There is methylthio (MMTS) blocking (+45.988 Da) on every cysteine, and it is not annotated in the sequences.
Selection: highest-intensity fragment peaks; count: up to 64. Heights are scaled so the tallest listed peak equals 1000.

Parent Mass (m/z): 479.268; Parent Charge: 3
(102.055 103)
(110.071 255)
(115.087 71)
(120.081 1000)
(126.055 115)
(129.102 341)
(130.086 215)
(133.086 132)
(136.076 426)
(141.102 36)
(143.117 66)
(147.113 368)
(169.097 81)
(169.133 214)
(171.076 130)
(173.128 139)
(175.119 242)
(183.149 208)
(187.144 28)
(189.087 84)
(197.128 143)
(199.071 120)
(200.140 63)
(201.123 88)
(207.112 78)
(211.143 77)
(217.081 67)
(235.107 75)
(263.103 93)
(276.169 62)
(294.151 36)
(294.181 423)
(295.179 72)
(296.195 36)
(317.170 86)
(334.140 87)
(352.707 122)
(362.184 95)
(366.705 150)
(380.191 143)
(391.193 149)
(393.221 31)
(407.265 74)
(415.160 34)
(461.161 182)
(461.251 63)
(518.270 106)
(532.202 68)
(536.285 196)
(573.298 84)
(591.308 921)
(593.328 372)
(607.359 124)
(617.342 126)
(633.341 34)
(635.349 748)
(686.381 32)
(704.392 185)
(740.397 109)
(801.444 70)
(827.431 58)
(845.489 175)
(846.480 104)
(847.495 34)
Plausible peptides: {"ELHVGVPLLSSER": "confident"}
Mods: none; Calculated mass: 1434.7831 Da; Matched intensity: 38%; Bonds covered: 7 of 12; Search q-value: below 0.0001; Taxon: Saccharomyces cerevisiae; Precursor neutral mass: 1434.782 Da; Stretches of unproven order: E1-H3, V4-G5, L9-S10, S11-E12
Matched peaks: 591.308 is y5 | 635.349 is b6 | 110.071 is immonium H | 175.119 is y1 | 536.285 is b5 | 704.392 is y6 | 845.489 is b8 | 366.705 is b7^2 | 391.193 is y3 | 380.191 is b3 | 617.342 is b6-H2O | 607.359 is a6 | 518.270 is b5-H2O | 102.055 is a1 | 362.184 is b3-H2O | 573.298 is y5-H2O | 801.444 is y7 | 461.251 is b4-H2O | 686.381 is y6-H2O

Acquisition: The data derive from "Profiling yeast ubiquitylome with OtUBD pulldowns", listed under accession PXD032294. Organism(s): Saccharomyces cerevisiae. The sample: material: whole cell lysate, affinity pulldown eluate; medium: YPD; time: mid-exponential phase. The sample was digested using trypsin. The instrument used was Q Exactive.